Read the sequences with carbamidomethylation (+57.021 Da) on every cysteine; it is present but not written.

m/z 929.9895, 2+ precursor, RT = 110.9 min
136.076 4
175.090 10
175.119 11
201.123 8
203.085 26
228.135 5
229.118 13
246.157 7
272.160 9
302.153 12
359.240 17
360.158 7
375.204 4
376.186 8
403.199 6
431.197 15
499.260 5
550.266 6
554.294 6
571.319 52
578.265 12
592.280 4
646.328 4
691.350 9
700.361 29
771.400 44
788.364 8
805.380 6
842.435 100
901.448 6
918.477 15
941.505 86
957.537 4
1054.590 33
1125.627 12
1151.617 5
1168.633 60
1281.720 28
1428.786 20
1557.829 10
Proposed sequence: AMVEFLNLVAAEPDIAR 0.99
Mods: none | Mass error: -0.8 ppm | Cleavages seen: 14 of 16 | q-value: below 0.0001 | Order taken from the database: A1-M2, P13-D14
Peak annotations: [(175.09, "a2"), (175.12, "y1"), (201.12, "int(VE-CO)"), (203.09, "b2"), (228.14, "int(LN)"), (229.12, "int(VE)"), (246.16, "y2"), (302.15, "b3"), (359.24, "y3"), (360.16, "int(MVE)"), (375.20, "int(FLN)"), (376.19, "int(VEF)"), (403.20, "a4"), (431.20, "b4"), (550.27, "a5"), (554.29, "y5-NH3"), (571.32, "y5"), (578.27, "b5"), (691.35, "b6"), (700.36, "y6"), (771.40, "y7"), (788.36, "b7-NH3"), (842.44, "y8"), (901.45, "b8-NH3"), (918.48, "b8"), (941.51, "y9"), (1054.59, "y10"), (1151.62, "y11-NH3"), (1168.63, "y11"), (1281.72, "y12"), (1428.79, "y13"), (1557.83, "y14")]

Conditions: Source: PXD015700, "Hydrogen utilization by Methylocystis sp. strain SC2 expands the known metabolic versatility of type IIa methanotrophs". This one is from Methylocystis hydrogenophila. The digestion used trypsin. The peptides were measured on Q Exactive.